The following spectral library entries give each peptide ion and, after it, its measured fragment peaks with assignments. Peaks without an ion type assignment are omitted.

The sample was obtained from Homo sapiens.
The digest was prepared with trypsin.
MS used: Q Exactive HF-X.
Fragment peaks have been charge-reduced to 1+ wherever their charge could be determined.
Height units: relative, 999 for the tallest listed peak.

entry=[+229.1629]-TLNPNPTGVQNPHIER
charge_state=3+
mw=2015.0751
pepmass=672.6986
m/z, RelativeIntensity, ion
101.071, 42, Q immonium
110.071, 55, H immonium
175.119, 134, y1
184.109, 43, int NP-CO
212.103, 186, int NP
230.171, 290, intact tag
235.120, 86, int PH
238.119, 58, int PTG-H2O
256.131, 51, int PTG
304.162, 63, y2
331.219, 174, b1
416.308, 51, a2
417.247, 69, y3
444.303, 277, b2
530.351, 103, a3
554.306, 42, y4
558.346, 999, b3
634.333, 46, y5-NH3
651.359, 321, y5
655.399, 64, b4
741.448, 71, a5
752.414, 67, b5-NH3
765.402, 116, y6
769.443, 328, b5
876.435, 76, y7-NH3
893.461, 157, y7
1049.552, 219, y9
1150.600, 104, y10
1230.637, 56, y11-NH3
1247.652, 267, y11
//
Confidence: firm, 99%

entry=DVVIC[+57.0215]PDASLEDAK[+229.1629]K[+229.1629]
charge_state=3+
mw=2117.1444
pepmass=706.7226
m/z, RelativeIntensity, ion
133.043, 159, C(cam) immonium
159.077, 88, int AS
185.093, 80, int PD-CO
185.165, 110, int VI-CO
187.072, 132, int DA
187.108, 577, a2
213.088, 233, int PD
213.160, 56, int VI
215.103, 999, b2
230.171, 431, intact tag
274.123, 74, int IC[+57.0215]
284.125, 95, int PDA
314.172, 580, b3
373.118, 96, int C[+57.0215]PD
376.277, 161, y1
804.573, 530, y3
919.600, 175, y4
1048.644, 172, y5
1161.728, 149, y6
1248.760, 247, y7
1319.797, 394, y8
1434.825, 185, y9
1531.878, 746, y10
1691.909, 216, y11
//
Confidence: firm, 99%